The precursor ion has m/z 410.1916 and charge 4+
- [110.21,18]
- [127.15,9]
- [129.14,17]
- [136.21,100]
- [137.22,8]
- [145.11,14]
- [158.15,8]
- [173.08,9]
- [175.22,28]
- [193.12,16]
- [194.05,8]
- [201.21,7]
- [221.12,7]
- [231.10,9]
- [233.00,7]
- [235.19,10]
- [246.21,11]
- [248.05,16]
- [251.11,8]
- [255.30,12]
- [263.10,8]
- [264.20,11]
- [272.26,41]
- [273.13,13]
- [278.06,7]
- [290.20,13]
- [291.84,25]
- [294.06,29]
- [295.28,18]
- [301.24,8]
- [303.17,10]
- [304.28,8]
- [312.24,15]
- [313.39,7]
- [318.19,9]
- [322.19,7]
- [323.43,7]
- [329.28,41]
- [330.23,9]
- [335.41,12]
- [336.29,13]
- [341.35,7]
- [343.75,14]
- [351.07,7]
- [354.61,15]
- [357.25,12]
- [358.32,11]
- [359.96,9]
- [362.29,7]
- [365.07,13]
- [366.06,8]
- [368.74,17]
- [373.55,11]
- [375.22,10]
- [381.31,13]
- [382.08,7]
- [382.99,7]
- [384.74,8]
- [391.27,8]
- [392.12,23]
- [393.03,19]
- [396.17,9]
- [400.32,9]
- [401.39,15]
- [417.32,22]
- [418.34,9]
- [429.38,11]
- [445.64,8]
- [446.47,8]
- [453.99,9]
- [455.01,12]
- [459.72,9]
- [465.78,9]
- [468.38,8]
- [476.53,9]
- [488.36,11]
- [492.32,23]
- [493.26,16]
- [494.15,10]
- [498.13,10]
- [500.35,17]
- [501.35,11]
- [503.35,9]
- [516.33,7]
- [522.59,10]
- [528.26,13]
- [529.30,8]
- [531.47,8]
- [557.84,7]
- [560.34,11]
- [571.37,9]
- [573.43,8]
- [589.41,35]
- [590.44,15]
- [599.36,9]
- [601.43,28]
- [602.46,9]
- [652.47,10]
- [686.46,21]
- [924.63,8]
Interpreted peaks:
y1 175.22
y2 272.26
y3 329.28
y4 492.32
y5 589.41
y6 686.46
y8 924.63
y9 2+ 531.47
b2 173.08
b3 336.29
y1-NH3 158.15
b4-H2O 375.22
b10-H2O 2+ 516.33
a2 145.11
imm. H 110.21
imm. Y 136.21
y5 M+1 590.44
Candidates:
1) DGYGSPHHTPPYGPR, secure
Modified residues: none | Precursor mass error: -0.6 ppm | Matched intensity: 30% | Cleavages seen: 10 of 14 | Taxon: Homo sapiens | Residues whose order the peaks leave open: D1-G2, G4-P6, H8-T9

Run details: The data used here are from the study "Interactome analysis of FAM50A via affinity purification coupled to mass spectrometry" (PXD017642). The sample originates from Homo sapiens. Sample details: strain: HEK-293T/17; material: cells, whole-cell extract; extract: streptavidin affinity purification, on-bead tryptic digest. The proteins had been digested by trypsin. MS2 spectra: HCD, acquired on Orbitrap Fusion. Fragment masses are of low resolution, good to about 0.5 m/z.